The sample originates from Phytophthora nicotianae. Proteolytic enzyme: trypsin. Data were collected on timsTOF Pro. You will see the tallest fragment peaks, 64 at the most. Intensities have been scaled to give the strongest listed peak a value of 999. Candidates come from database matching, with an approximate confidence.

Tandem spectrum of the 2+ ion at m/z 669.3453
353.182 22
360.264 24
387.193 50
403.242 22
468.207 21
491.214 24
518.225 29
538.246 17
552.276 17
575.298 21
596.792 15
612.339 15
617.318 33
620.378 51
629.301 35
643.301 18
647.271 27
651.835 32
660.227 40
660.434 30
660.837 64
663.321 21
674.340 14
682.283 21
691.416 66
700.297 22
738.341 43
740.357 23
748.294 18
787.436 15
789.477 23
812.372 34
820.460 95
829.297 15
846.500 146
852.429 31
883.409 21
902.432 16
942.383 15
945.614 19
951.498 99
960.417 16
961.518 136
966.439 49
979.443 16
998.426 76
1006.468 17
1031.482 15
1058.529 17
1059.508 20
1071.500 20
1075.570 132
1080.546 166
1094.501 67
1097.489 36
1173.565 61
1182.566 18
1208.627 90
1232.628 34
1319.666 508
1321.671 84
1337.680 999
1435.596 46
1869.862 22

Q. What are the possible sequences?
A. {"EKEMEAFLAAAK": "confident"}

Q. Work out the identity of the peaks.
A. y(6) = 620.378; y(7) = 691.416; y(8) = 820.460; y(9) = 951.498; y(10) = 1080.546; y(11) = 1208.627; b(3) = 387.193; b(4) = 518.225; b(5) = 647.271; b(6)-H2O = 700.297; b(9)-H2O = 1031.482; b(11)-H2O = 1173.565; prec-NH3^2 = 660.837; prec = 1337.680
Probable second peptide in the scan: NFNDGETSIIVK [z=2] - y(6) = 660.434; y(7) = 789.477; y(8) = 846.500; y(9) = 961.518; y(10) = 1075.570